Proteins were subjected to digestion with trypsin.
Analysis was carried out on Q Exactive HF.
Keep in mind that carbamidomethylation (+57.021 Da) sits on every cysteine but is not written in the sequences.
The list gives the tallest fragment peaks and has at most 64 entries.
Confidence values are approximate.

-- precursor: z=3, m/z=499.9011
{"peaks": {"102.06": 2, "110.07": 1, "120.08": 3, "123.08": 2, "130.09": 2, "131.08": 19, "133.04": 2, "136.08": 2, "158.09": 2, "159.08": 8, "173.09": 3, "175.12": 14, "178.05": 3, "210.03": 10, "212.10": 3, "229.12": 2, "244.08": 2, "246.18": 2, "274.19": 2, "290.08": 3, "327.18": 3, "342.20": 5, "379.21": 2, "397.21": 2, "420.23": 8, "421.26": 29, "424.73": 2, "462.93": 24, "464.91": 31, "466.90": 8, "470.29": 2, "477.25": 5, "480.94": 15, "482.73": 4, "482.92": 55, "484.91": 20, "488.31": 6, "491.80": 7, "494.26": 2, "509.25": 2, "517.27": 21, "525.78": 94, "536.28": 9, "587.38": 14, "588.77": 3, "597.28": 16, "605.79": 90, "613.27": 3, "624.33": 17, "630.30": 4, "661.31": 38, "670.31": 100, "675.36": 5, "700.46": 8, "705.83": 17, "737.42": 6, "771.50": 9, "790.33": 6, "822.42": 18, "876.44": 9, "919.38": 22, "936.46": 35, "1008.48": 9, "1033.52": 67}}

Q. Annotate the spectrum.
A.
- 102.06: E immonium
- 120.08: F immonium
- 131.08: a2
- 133.04: C(cam) immonium
- 158.09: y1-NH3
- 159.08: b2
- 175.12: y1
- 212.10: internal PN
- 274.19: y2
- 290.08: internal EC
- 420.23: y6^2
- 421.26: y3
- 477.25: y7^2
- 517.27: y8-NH3^2
- 525.78: y8^2
- 536.28: y4
- 597.28: y9-NH3^2
- 605.79: y9^2
- 630.30: internal PNFRD
- 661.31: y10-H2O^2
- 670.31: y10^2
- 675.36: y5-NH3
- 705.83: y11^2
- 822.42: y6-NH3
- 936.46: y7-NH3
- 1033.52: y8-NH3

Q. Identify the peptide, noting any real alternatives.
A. SAECPNFRDFVR [almost certain, 99%]

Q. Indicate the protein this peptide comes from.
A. EF-hand domain-containing protein (CHLRE_15g641250v5, A8JHJ4), residues 71 to 82.

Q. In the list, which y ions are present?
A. y1, y2, y3, y4, y6, y7, y8, y9, y10 and y11.

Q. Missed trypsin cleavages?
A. The missed-cleavage count is 1, with no cut after R8.

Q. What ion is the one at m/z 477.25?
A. That peak, m/z 477.25, is y7^2: the last 7 residues (NFRDFVR), charge 2+.